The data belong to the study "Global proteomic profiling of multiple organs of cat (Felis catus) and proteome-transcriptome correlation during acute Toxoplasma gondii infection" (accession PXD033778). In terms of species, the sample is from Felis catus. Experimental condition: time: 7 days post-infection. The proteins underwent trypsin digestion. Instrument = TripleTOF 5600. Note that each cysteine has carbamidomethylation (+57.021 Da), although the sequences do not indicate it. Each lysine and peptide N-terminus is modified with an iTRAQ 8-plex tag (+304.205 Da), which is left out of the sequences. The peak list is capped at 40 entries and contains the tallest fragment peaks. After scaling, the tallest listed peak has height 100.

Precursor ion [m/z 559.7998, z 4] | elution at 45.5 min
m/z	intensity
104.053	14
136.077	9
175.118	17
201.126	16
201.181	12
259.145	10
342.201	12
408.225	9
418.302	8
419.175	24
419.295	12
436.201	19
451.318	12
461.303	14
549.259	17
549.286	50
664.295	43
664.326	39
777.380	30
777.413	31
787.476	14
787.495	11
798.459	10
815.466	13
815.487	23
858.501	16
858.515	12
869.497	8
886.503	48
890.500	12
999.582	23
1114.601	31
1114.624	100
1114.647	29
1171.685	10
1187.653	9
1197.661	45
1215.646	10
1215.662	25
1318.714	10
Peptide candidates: {"RPQEALDTMILDICTR": "firm"}
Modified residues: only the fixed ones
Precursor error: +1.9 ppm
Intensity explained: 57%
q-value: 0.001
Protein: Complement C3 (C3, A0ABI8ASK7)
Organism: Felis catus
Measured neutral mass: 2235.170 Da
Order not shown by the fragments: R1-E4, M9-I10, C14-T15
Peak identities:
104.053	14	M immonium
136.077	9	?
175.118	17	y1
201.126	16	?
201.181	12	?
259.145	10	y2-NH3
342.201	12	int(ILD)
408.225	9	?
418.302	8	?
419.175	24	y3-NH3
419.295	12	?
436.201	19	y3
451.318	12	?
461.303	14	?
549.259	17	?
549.286	50	y4
664.295	43	y5
664.326	39	?
777.380	30	y6
777.413	31	?
787.476	14	a4
787.495	11	?
798.459	10	?
815.466	13	b4
815.487	23	?
858.501	16	?
858.515	12	?
869.497	8	?
886.503	48	b5
890.500	12	?
999.582	23	b6
1114.601	31	?
1114.624	100	b7
1114.647	29	?
1171.685	10	?
1187.653	9	?
1197.661	45	b8-H2O
1215.646	10	?
1215.662	25	b8
1318.714	10	?